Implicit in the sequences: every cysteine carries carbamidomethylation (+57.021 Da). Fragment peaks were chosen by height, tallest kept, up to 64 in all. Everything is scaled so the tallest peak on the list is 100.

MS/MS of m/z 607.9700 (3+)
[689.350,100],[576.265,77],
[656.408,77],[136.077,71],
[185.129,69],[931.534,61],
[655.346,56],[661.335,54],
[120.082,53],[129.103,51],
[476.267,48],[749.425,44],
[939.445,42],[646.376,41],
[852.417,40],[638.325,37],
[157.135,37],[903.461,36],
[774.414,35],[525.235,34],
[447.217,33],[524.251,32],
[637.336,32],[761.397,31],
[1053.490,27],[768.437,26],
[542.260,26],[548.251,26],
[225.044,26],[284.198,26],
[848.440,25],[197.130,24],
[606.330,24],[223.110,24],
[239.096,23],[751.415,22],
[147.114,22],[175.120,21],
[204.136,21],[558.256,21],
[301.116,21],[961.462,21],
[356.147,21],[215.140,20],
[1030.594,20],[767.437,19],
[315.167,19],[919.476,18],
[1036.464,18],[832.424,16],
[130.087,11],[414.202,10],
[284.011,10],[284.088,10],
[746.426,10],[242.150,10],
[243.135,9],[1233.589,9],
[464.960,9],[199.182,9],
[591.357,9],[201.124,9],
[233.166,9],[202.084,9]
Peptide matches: {"QLGQDLLNSYIENEGK via the M+1 peak": "fairly confident, 90%"}
Mods: none | Molecular formula: C78H125N21O29 | Theoretical neutral mass: 1819.8952 Da | Explained intensity: 45% | Protein: Heat shock 70 kDa protein 4L (HSPA4L, O95757) | Measured neutral mass: 1820.888 Da (M+1 peak)
Peak labels: 129.103 [y1-H2O+], 130.087 [y1-NH3+], 136.077 [Imm-Y], 147.114 [y1+], 204.136 [y2+], 242.150 [b2+], 301.116 [internal-GQD], 315.167 [y3-H2O+], 414.202 [internal-LGQD], 447.217 [y4+], 524.251 [b5-H2O+], 525.235 [b5-NH3+], 542.260 [b5+], 558.256 [y5-H2O+], 576.265 [y5+], 637.336 [b6-H2O+], 638.325 [b6-NH3+], 655.346 [b6+], 689.350 [y6+], 751.415 [b7-NH3+], 768.437 [b7+], 852.417 [y7+], 939.445 [y8+], 1036.464 [y9-NH3+], 1053.490 [y9+]

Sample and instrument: The analysed material came from Homo sapiens. The enzyme used for digestion was trypsin. Fragmentation = HCD.